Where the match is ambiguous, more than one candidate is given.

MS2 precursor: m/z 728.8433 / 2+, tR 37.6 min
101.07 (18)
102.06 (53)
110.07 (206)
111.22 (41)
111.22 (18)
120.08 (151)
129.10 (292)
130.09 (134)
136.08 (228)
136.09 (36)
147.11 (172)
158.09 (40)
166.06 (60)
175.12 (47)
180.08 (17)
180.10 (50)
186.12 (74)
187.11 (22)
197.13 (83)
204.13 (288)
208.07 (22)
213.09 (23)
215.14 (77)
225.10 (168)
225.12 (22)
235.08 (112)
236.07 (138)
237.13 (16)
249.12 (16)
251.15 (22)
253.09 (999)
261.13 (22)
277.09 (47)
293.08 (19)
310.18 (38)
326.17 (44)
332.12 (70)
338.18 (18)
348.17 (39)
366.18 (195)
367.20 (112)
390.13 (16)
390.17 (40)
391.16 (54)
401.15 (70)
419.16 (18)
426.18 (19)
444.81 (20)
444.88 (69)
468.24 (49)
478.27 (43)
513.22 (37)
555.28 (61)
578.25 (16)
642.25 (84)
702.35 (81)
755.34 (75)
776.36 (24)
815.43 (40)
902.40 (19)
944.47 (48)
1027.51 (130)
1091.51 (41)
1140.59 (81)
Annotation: y1 +K = 147.11, y2 +G = 204.13, y3 +Y = 367.20, y4 +T = 468.24, y5 +S = 555.28, y6 +F = 702.35, y7 +I = 815.43, y8 +E = 944.47, y9 +M(ox) = 1091.51, b2 +DH = 253.09, b3 +I = 366.18, b4 +M(ox) = 513.22, b5 +E = 642.25, b6 +I = 755.34, b7 +F = 902.40, y1-H2O = 129.10, y1-NH3 = 130.09, y2-H2O = 186.12, y2-NH3 = 187.11, y9-CH4SO = 1027.51, y10-CH4SO = 1140.59, b2-H2O = 235.08, b3-H2O = 348.17, b5-CH4SO = 578.25, a2 = 225.10, a3 = 338.18, int(HI) = 251.15, int(IM(ox)) = 261.13, int(M(ox)E) = 277.09, int(IM(ox)E) = 390.17, imm E = 102.06, imm H = 110.07, imm F = 120.08, imm Y = 136.08
Likeliest peptide: DHIM(ox)EIFSTYGK (99%)
Mass error: +1.1 ppm
Share of listed intensity explained: 77%
From protein: RNA-binding protein with serine-rich domain 1 (RNPS1, Q15287)
Taxon: Homo sapiens
Stretches of unproven order: D1-H2

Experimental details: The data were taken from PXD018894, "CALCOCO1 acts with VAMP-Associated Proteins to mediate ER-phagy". Organism: Homo sapiens. Digestion: trypsin. Instrument: Q Exactive (fragmentation by HCD).